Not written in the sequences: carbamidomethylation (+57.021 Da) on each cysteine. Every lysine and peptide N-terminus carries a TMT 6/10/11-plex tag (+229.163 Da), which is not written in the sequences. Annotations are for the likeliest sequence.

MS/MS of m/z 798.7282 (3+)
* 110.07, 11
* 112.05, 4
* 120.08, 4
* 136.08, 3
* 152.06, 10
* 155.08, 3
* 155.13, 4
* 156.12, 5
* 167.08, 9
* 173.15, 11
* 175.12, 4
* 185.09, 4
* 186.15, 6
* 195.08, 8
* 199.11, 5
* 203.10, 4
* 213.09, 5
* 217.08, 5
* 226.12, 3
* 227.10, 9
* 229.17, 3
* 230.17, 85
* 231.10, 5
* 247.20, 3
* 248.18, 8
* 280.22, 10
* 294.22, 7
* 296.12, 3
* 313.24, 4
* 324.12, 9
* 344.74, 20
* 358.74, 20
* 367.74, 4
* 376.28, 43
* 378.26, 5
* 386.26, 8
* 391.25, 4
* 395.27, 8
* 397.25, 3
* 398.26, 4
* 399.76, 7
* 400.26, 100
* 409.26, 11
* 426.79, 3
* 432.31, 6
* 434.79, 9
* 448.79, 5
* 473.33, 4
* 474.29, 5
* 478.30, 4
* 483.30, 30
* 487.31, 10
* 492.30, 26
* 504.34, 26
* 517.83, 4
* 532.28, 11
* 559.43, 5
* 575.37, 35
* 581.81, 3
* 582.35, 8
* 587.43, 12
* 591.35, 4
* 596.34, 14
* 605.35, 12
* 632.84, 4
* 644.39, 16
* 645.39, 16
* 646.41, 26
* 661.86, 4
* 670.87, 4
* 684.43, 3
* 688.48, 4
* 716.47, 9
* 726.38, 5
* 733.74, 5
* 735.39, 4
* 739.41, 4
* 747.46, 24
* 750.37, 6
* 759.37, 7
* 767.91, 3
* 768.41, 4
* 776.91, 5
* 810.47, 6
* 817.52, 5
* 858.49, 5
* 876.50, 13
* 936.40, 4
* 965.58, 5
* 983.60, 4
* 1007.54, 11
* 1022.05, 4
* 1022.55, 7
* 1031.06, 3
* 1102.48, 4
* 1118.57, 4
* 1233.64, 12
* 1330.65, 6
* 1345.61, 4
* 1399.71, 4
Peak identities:
mz,ion
376.28,y1
504.34,y2
575.37,y3
646.41,y4
747.46,y5
876.50,y6
1007.54,y7
1233.64,y9
587.43,b1
294.22,b1^2+
716.47,b2
358.74,b2^2+
487.31,y2-17
858.49,y6-18
1118.57,y8-18
1399.71,y11-98
400.26,b3-98^2+
448.79,b4-98^2+
532.28,b5-98^2+
559.43,a1
688.48,a2
230.17,intact tag
ID: KET[Phospho]PS[Phospho]PEMETAAQK (prob. 0.99)
Molecular formula: C88[13C]12H169N20[15N]3O37P2S; Calculated mass: 2393.1559 Da; Error: +2.9 ppm; Explained intensity: 48%; Backbone bonds with an ion: 10 of 13; Organism: Mus musculus; Order not shown by the fragments: T3-S5, P6-E7

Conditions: Sampled organism(s): Mus musculus. Sample conditions: strain: C57BL/6J; material: pancreatic islets.